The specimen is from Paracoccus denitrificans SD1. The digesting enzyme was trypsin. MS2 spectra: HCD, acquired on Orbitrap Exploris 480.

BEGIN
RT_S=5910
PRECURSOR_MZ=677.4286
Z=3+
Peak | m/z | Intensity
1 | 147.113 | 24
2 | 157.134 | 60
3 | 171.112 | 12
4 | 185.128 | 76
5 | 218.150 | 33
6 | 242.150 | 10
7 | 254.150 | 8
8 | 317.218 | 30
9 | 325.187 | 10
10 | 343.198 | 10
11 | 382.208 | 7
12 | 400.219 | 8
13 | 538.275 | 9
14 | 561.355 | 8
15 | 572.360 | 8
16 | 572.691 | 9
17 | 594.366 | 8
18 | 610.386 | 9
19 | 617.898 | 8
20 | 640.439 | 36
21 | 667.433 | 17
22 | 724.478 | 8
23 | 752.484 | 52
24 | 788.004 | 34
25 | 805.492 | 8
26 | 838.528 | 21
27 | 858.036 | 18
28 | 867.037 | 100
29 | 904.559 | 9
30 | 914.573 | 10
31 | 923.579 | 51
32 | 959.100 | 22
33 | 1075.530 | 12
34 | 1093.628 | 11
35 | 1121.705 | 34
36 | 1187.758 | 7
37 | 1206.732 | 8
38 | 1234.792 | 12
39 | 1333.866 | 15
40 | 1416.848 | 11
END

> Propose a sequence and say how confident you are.
IAIGTAGIVLPLRDPLIVAK
Chance of being right: 99%

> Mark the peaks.
- y17^2, 867.037
- b2, 185.128
- a2, 157.134
- y14^2, 752.484
- y18^2, 923.579
- y6, 640.439
- y15^2, 788.004
- y10, 1121.705
- y2, 218.150
- y3, 317.218
- y1, 147.113
- y19^2, 959.100
- y16^2, 838.528
- y17-H2O^2, 858.036
- y12^2, 667.433
- y12, 1333.866
- y11, 1234.792
- IG internal, 171.112
- AIG internal, 242.150
- y18-H2O^2, 914.573
- AIGT internal, 343.198
- y11^2, 617.898
- y10^2, 561.355

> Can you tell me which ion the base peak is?
m/z 867.037, ion y17^2, the last 17 residues (GTAGIVLPLRDPLIVAK), charge 2+.

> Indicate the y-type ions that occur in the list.
y1, y2, y3, y6, y10, y11, y12, y14, y15, y16, y17, y18 and y19.

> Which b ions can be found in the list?
b2.